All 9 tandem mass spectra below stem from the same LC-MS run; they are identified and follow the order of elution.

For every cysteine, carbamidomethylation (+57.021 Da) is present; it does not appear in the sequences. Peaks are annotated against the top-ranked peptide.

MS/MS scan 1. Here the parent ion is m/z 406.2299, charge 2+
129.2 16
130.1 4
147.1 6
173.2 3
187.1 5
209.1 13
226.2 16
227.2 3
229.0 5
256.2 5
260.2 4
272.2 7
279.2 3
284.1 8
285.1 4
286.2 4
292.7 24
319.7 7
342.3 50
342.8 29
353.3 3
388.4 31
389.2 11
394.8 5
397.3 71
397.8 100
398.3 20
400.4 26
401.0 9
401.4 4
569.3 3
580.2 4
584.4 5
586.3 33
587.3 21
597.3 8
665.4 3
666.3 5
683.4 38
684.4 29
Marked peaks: 272.2 [y2]; 400.4 [y4]; 586.3 [y5]; 683.4 [y6]; 342.3 [y6++]; 226.2 [b2]; 569.3 [y5-NH3]; 665.4 [y6-H2O]; 666.3 [y6-NH3]; 209.1 [b2-NH3]; 397.3 [p-H2O++]
Peptide call: KPWGAPR
Estimated probability: 99%
Modified residues: none
Residues whose order the peaks leave open: G4-A5, P6-R7

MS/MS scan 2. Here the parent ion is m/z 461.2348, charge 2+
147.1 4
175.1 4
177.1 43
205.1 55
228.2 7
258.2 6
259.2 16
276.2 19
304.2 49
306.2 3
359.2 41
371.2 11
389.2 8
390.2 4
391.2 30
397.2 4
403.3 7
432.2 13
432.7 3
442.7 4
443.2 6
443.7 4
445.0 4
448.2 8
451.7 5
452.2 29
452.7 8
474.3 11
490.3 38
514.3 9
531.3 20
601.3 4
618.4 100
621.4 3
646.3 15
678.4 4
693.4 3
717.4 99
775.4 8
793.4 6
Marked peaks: 147.1 [y1]; 391.2 [y3]; 490.3 [y4]; 618.4 [y5]; 717.4 [y6]; 359.2 [y6++]; 432.7 [y7++]; 205.1 [b2]; 304.2 [b3]; 432.2 [b4]; 531.3 [b5]; 646.3 [b6]; 775.4 [b7]; 258.2 [y2-H2O]; 259.2 [y2-NH3]; 601.3 [y5-NH3]; 514.3 [b5-NH3]; 177.1 [a2]; 276.2 [y2 or a3]; 452.2 [p-H2O++]
Peptide call: GFVQVDEK
Estimated probability: 99%
Modified residues: none
Residues whose order the peaks leave open: none

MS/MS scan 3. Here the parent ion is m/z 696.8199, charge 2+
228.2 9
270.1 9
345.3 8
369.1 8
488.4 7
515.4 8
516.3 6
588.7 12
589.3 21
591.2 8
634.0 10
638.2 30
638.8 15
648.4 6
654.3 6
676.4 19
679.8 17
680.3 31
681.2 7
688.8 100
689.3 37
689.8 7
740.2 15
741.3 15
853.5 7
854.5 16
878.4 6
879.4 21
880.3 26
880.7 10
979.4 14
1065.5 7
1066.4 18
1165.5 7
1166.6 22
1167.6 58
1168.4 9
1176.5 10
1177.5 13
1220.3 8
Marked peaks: 345.3 [y3]; 589.3 [y5]; 878.4 [y7]; 1165.5 [y10]; 228.2 [b2]; 515.4 [b5]; 270.1 [y2-H2O]; 638.2 [y11-H2O++]; 688.8 [p-NH3++]
Peptide call: VQTSVCEEDGLR
Estimated probability: 90%
Modified residues: only the fixed ones
Residues whose order the peaks leave open: V1-Q2, T3-V5, C6-E7, E8-D9, G10-R12

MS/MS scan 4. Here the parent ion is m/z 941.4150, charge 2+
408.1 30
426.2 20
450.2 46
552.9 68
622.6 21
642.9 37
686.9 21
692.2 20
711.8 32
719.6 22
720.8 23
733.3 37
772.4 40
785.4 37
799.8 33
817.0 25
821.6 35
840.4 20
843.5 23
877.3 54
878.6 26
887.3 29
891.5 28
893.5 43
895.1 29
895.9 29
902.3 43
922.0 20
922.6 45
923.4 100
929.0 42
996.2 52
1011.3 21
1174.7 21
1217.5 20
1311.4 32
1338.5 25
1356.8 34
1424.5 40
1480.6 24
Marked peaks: 450.2 [y4]; 692.2 [y6]; 821.6 [y7]; 1311.4 [y12]; 1424.5 [y13]; 877.3 [y17++]
Peptide call: EAEGAIATM(ox)NGEELM(ox)GAR
Estimated probability: 90%
Modified residues: oxidation on M9 and oxidation on M15
Residues whose order the peaks leave open: A2-A5, A7-G11, E13-L14, M15-R18

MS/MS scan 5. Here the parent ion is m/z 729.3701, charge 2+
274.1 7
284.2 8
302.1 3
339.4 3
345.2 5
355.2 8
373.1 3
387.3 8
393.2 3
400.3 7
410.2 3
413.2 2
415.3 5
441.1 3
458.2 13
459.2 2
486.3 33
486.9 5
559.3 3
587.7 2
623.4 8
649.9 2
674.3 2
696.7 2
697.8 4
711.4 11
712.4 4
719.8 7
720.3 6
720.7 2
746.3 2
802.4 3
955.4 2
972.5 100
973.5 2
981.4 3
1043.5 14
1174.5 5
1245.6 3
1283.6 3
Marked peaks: 274.1 [y2]; 345.2 [y3]; 746.3 [y7]; 972.5 [y9]; 486.9 [y9++]; 1043.5 [y10]; 1174.5 [y11]; 587.7 [y11++]; 1245.6 [y12]; 623.4 [y12++]; 284.2 [b3]; 415.3 [b4]; 486.3 [b5]; 1283.6 [b13]; 955.4 [y9-NH3]; 387.3 [a4]; 458.2 [a5]; 720.3 [p-H2O++]; 973.5 [y9 isotope]
Peptide call: VLAMAPESNEAAVR
Estimated probability: 99%
Modified residues: none
Residues whose order the peaks leave open: V1-L2, P6-E7, S8-A11

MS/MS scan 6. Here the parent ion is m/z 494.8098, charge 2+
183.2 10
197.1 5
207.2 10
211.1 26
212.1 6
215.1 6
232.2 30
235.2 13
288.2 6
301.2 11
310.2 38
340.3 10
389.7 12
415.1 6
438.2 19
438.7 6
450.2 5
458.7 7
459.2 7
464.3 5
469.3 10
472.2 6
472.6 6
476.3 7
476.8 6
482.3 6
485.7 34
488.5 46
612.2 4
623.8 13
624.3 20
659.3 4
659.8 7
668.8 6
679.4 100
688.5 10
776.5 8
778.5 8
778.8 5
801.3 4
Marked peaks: 301.2 [y3]; 469.3 [y5]; 235.2 [y5++]; 679.4 [y7]; 340.3 [y7++]; 778.5 [y8]; 389.7 [y8++]; 438.2 [y9++]; 211.1 [b2]; 310.2 [b3]; 688.5 [b7]; 183.2 [a2]; 485.7 [p-H2O++]
Peptide call: LPVPLPAPGK
Estimated probability: 99%
Modified residues: none
Residues whose order the peaks leave open: P4-L5, P6-A7, P8-K10

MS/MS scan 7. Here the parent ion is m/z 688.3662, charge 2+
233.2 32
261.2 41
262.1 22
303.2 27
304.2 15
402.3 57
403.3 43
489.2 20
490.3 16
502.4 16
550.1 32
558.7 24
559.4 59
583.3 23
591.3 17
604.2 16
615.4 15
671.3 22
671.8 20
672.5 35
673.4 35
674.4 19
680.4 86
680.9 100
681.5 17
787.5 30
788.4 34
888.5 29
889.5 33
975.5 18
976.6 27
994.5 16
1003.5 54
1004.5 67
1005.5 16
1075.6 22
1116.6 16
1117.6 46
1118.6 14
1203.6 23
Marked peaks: 303.2 [y2]; 402.3 [y3]; 615.4 [y5]; 672.5 [y6]; 558.7 [y10++]; 261.2 [b2]; 489.2 [b4]; 233.2 [a2]
Peptide call: FLIDTNGNVVQR
Estimated probability: 99%
Modified residues: none
Residues whose order the peaks leave open: F1-L2, I3-D4, T5-N6, N8-V9, Q11-R12

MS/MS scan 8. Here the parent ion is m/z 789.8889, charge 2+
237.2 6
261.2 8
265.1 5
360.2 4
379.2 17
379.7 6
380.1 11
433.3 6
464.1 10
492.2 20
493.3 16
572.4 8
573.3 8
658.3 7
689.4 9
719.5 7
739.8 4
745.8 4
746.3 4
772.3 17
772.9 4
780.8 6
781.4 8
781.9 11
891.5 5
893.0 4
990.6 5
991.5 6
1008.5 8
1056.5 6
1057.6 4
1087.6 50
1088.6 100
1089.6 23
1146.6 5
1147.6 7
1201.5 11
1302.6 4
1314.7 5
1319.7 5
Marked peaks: 261.2 [y2]; 360.2 [y3]; 719.5 [y6]; 891.5 [y8]; 1087.6 [y10]; 1314.7 [y12]; 265.1 [b2]; 379.2 [b3]; 492.2 [b4]; 1201.5 [b11-H2O]; 237.2 [a2]; 464.1 [a4]; 572.4 [y5 or b5-NH3]
Peptide call: TYNLPVGDFPDVNK
Estimated probability: 99%
Modified residues: none
Residues whose order the peaks leave open: T1-Y2, P5-V6, G7-D8, F9-D11, N13-K14

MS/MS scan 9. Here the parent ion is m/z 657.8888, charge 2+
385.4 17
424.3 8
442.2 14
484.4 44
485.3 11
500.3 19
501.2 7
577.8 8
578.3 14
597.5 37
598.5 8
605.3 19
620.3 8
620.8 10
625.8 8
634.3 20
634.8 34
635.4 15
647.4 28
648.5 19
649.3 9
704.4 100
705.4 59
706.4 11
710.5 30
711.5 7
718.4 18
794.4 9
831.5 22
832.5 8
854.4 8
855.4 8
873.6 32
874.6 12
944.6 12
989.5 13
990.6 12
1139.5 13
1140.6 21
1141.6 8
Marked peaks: 484.4 [y4]; 597.5 [y5]; 710.5 [y6]; 873.6 [y7]; 944.6 [y8]; 442.2 [b5]; 605.3 [b6]; 718.4 [b7]; 831.5 [b8]; 1140.6 [b11]; 424.3 [b5-H2O]; 485.3 [y4 isotope]; 598.5 [y5 isotope]; 711.5 [y6 isotope]; 832.5 [b8 isotope]; 874.6 [y7 isotope]; 1141.6 [b11 isotope]
Peptide call: EVAAAYIIPLVR
Estimated probability: 99%
Modified residues: none
Residues whose order the peaks leave open: E1-A4, P9-V11

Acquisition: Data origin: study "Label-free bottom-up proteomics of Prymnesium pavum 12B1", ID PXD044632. Sample source (organism): Prymnesium parvum. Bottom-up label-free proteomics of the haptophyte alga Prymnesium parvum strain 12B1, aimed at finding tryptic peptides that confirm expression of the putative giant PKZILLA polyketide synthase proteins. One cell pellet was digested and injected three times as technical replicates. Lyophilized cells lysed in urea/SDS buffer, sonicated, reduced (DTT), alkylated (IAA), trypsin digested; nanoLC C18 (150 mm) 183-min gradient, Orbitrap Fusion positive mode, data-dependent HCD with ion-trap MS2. Experimental condition: strain: 12B1; material: lyophilized cell pellet; extract: tryptic peptides (urea/SDS lysate). The digestion used trypsin. Note that the data were acquired on Orbitrap Fusion with CID fragmentation. MS2 resolution: low (0.5 m/z tolerance).